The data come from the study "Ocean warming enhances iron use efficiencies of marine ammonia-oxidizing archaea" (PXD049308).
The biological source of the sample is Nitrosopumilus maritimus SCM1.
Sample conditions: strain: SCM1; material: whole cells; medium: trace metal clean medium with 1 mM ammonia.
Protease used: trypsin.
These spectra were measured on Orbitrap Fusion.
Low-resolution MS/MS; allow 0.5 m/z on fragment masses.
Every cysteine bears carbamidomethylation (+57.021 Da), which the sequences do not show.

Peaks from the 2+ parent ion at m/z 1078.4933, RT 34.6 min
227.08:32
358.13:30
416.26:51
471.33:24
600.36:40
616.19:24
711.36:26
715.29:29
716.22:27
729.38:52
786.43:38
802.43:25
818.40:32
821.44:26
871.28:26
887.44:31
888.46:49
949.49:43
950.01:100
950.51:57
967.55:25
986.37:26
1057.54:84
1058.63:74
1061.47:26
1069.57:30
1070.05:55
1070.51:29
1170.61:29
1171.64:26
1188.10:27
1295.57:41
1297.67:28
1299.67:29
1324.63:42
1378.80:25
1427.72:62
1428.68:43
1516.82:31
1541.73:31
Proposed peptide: EEPEMLEQLGLTADQCHR
Probability: 99%
Not ruled out: none
Mods: only the fixed ones
Theoretical neutral mass: 2154.9674 Da
Error: +2.2 ppm
Protein match: 2-amino-3,7-dideoxy-D-threo-hept-6-ulosonate synthase (aroA', A9A236)
Protein positions: 115-132
Protein's organism: Nitrosopumilus maritimus
Precursor neutral mass: 2154.972 Da
Marked peaks: 1057.54 (y9); 1427.72 (y12); 729.38 (b6); 949.49 (y16²⁺); 1428.68 (y12 iso1); 600.36 (y4); 786.43 (y6); 887.44 (y7); 1069.57 (precursor-H2O²⁺); 715.29 (y5); 1170.61 (y10); 711.36 (b6-H2O); 1171.64 (y10 iso1); 986.37 (b8); 616.19 (b5)